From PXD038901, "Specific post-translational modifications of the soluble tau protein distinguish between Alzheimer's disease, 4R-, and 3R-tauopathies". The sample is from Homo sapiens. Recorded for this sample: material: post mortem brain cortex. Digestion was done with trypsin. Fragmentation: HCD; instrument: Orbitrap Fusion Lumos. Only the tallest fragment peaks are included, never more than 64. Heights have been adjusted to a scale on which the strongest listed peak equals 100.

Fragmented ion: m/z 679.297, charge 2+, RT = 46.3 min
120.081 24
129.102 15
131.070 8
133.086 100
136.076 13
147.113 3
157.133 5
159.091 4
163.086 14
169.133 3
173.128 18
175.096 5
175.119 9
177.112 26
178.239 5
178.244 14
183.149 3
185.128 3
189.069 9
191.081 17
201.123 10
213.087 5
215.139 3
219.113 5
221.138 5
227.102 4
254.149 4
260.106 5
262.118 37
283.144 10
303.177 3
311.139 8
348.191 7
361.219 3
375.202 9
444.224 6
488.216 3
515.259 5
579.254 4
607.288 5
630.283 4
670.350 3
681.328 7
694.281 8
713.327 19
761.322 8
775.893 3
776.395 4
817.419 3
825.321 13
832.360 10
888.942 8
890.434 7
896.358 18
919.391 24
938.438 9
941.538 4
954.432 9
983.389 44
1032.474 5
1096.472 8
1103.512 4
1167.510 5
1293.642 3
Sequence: (carb)-FALSAMDM(ox)EQR [90%]
Modified residues: carbamylation on the N-terminus and oxidation on M8 | Molecular formula: C55H88N16O20S2 | Bond coverage: 9 of 10 | Protein match: Glutaminase kidney isoform, mitochondrial (GLS, O94925) | Residues: 572-582 | Order not shown by the fragments: M8-E9
Assignments: 120.08 imm F, 163.09 a1, 175.12 y1, 191.08 b1, 262.12 b2, 303.18 y2, 375.20 b3, 444.22 b4-H2O, 515.26 b5-H2O, 579.25 y4, 630.28 y5-CH4SO, 694.28 y5, 761.32 b7-H2O, 825.32 y6, 832.36 y7-CH4SO, 896.36 y7, 919.39 y8-CH4SO, 983.39 y8, 1032.47 y9-CH4SO, 1096.47 y9, 1103.51 y10-CH4SO, 1167.51 y10